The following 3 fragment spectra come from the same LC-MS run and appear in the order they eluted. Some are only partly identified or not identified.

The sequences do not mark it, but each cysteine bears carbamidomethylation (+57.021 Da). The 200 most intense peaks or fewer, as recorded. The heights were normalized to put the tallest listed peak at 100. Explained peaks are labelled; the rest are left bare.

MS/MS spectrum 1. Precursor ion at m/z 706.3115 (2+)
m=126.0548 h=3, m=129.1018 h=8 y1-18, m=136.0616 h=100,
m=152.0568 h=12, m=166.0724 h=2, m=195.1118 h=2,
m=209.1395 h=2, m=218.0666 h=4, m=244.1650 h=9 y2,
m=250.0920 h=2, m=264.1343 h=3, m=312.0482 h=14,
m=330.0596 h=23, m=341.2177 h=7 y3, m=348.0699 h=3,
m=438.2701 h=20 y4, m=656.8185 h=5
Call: LSM(+15.99)EDSKS(+79.97)PPPK
Conf.: 65%
Competing matches: LSM(+15.99)EDS(+79.97)KSPPPK, probability 15%; LS(+79.97)M(+15.99)EDSKSPPPK, probability 10%
The fragments leave the site open.

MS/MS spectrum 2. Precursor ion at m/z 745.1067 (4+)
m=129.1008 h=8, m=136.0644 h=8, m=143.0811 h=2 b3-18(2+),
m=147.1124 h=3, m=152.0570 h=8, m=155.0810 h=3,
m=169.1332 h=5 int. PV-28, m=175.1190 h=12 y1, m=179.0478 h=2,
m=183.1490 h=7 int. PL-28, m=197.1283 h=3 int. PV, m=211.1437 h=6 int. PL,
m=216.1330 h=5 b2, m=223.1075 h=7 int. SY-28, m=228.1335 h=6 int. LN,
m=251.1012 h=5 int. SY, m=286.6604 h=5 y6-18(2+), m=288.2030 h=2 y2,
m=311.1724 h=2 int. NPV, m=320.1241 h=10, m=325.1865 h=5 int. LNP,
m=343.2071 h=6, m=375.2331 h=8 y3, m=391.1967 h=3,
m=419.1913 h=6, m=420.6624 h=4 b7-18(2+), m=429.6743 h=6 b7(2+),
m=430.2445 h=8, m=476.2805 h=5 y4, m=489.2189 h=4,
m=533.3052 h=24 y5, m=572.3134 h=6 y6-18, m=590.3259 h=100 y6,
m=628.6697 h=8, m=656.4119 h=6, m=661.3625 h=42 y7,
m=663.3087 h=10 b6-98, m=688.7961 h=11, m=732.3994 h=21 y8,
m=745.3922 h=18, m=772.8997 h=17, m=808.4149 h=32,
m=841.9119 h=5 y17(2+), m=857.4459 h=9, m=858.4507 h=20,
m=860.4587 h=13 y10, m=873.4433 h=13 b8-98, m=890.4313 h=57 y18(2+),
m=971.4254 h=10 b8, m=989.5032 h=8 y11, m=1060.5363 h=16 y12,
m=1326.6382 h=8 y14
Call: SKSYNT(+79.97)PLLNPVQEHEAEGAAAGGTSIR
Conf.: 65%
Competing matches: SKS(+79.97)YNTPLLNPVQEHEAEGAAAGGTSIR, probability 25%; S(+79.97)KSYNTPLLNPVQEHEAEGAAAGGTSIR, probability 5%
The fragments leave the site open.

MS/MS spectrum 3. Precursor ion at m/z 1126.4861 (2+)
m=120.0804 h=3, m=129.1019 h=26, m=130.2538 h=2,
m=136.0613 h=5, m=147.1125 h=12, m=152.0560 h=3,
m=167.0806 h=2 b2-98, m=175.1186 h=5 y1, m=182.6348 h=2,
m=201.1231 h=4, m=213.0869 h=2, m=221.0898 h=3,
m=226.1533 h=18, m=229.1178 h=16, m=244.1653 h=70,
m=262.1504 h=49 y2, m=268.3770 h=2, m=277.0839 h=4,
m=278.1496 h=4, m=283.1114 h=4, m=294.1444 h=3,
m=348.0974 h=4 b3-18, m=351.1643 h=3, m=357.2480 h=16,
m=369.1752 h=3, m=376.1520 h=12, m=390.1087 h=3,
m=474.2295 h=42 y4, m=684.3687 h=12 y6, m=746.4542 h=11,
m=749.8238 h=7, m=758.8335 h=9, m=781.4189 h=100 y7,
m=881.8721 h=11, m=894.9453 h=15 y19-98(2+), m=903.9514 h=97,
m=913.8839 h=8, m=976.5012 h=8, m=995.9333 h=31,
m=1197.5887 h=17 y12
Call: S(+79.97)PTPPSS(+79.97)AGLGSNSAPPIPDSR
Conf.: 30%
Competing matches: S(+79.97)PT(+79.97)PPSSAGLGSNSAPPIPDSR, probability 25%; S(+79.97)PTPPSSAGLGSNS(+79.97)APPIPDSR, probability 15%; S(+79.97)PTPPSSAGLGS(+79.97)NSAPPIPDSR, probability 10%; anything else, probability 20%
The fragments leave the site open.

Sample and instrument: This sample is of Homo sapiens origin. The sample: material: cancer cell line. Digested with trypsin. The measurements were made on Q Exactive Plus.